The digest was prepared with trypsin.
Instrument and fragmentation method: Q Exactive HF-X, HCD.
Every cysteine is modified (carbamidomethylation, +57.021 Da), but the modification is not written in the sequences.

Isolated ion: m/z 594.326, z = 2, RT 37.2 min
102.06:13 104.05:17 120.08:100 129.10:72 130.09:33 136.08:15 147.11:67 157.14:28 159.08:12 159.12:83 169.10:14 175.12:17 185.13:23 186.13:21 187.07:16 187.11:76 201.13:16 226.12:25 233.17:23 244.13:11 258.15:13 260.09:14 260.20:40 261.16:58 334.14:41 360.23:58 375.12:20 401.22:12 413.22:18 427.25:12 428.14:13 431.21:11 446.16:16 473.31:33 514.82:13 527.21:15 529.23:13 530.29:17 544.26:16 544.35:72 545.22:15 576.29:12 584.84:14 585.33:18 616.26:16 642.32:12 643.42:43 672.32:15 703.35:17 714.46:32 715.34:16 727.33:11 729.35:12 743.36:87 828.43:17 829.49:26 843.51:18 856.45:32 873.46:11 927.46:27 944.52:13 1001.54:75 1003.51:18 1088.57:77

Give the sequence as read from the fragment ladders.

Precursor: m/z 594.326; charge: 2+; neutral mass: 1186.637 Da.

y series, C-terminal end first, starting from the mass of water plus a proton (19.018):
y1 147.11: +128.09 = K
y2 261.16: +114.05 = N
y3 360.23: +99.07 = V
y4 473.31: +113.08 = L/I
y5 544.35: +71.04 = A
y6 643.42: +99.07 = V
y7 714.46: +71.04 = A
y8 829.49: +115.03 = D
y9 944.52: +115.03 = D
y10 1001.54: +57.02 = G
y11 1088.57: +87.03 = S
Delta (MH+ - last y): 99.07 = V

Series: b; read from: N-terminus; start: a proton (1.007):
b2 187.11: +186.10 = a gap (could be S + V, in either order)
b3 244.13: +57.02 = G
b? 545.22: +301.09 = a gap (could be D + W, in either order)
b? 715.34: +170.12 = a gap (could be A + V, or G + L/I, in either order)
b? 828.43: +113.09 = L/I
From the last b ion to the whole peptide (MH+ - H2O): 341.20 = unidentified residues

Calculated mass 1186.619 Da; matched peptide VSGDDAVAIVNK. Note that the steps do not separate L from I.

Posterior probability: 99%
Identified fragments: 129.10 y1-H2O, 130.09 y1-NH3, 147.11 y1, 157.14 internal AI-CO, 159.08 internal DA-CO, 159.12 a2, 169.10 b2-H2O, 185.13 internal AI, 187.07 internal DA, 187.11 b2, 226.12 b3-H2O, 244.13 b3, 261.16 y2, 360.23 y3, 375.12 internal SGDD, 473.31 y4, 527.21 b6-H2O, 544.35 y5, 545.22 b6, 585.33 parent-H2O++, 643.42 y6, 714.46 y7, 715.34 b8, 828.43 b9, 829.49 y8, 944.52 y9, 1001.54 y10, 1088.57 y11